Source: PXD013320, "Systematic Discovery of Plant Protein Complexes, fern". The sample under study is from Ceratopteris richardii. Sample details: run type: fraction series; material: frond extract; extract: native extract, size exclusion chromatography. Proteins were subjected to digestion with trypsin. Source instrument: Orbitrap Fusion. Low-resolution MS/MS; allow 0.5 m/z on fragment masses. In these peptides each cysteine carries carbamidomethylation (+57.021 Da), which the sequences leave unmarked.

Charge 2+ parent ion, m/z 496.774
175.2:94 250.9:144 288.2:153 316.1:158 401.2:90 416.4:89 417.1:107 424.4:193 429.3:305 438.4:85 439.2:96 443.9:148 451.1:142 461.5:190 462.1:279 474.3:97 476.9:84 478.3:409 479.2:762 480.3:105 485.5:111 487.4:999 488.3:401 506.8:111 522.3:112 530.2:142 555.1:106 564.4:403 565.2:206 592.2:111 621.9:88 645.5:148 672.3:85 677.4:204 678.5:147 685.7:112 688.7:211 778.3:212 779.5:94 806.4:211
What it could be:
1) DAELYILR	99%
Mods: none; Calculated mass: 991.5338 Da; Explained intensity: 34%; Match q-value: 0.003; Precursor neutral mass: 991.533 Da; Residues whose order the peaks leave open: D1-A2
What each peak is:
175.2  y1
288.2  y2 or a3
316.1  b3
401.2  y3
429.3  b4
487.4  prec-H2O 2+
564.4  y4
592.2  b5
677.4  y5
806.4  y6